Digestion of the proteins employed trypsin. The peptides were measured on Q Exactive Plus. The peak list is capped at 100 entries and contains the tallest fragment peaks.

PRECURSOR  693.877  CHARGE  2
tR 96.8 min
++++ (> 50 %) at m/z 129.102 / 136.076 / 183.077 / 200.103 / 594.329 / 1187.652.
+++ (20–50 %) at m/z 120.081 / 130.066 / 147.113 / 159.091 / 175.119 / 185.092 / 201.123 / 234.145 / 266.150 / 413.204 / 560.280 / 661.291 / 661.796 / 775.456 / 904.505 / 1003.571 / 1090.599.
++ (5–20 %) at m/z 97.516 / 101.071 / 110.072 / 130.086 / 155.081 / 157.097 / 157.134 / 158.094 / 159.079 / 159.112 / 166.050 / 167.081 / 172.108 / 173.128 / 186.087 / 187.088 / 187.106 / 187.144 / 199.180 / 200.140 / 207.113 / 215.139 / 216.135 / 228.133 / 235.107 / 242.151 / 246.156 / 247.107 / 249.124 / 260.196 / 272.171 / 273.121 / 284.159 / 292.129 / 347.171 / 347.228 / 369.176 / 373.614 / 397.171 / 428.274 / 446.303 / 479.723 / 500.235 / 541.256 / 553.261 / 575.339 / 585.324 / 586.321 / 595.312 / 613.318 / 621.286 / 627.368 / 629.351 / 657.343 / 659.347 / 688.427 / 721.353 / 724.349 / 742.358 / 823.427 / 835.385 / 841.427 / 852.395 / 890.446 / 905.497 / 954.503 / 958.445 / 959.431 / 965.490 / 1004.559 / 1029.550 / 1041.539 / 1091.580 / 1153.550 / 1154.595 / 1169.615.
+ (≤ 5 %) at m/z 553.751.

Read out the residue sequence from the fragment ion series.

The 2+ precursor ion, m/z 693.877, has neutral mass 1385.739 Da.

y ladder, read from the C-terminal end, beginning with water plus a proton (19.018):
y1 147.113: +128.095 = K
y2 234.145: +87.032 = S
y3 347.228: +113.083 = L/I
y5 575.339: +228.111 = possibly D + L/I, or E + V, or M + P (order not shown)
y6 688.427: +113.088 = L/I
y7 775.456: +87.029 = S
y8 904.505: +129.049 = E
y9 1003.571: +99.066 = V
y10 1090.599: +87.028 = S
y11 1187.652: +97.053 = P
Last y ion to MH+: 199.09 = possibly A + Q (order not shown)

These steps get as far as (199.09 Da)PSVESL(228.111 Da)LSK, leaving the gaps open. Each L may be isoleucine.

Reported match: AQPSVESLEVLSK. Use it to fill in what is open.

AQ weighs 199.096, for the gap of 199.09.
EV weighs 228.111, for the gap of 228.111.
Peptide mass: 1385.740 Da (calculated).

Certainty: 0.99
Peak assignments: imm(Q) at 101.071 | y1-18 at 129.102 | y1-17 at 130.086 | y1 at 147.113 | a2 at 172.108 | b2-17 at 183.077 | b2 at 200.103 | y2-18 at 216.135 | y2 at 234.145 | PSV-18 internal at 266.150 | PSV internal at 284.159 | y3 at 347.228 | PSVE internal at 413.204 | PSVES internal at 500.235 | y5 at 575.339 | y11-18(2+) at 585.324 | y11(2+) at 594.329 | PSVESL internal at 613.318 | y6 at 688.427 | y7 at 775.456 | y8 at 904.505 | y9 at 1003.571 | y10 at 1090.599 | y11 at 1187.652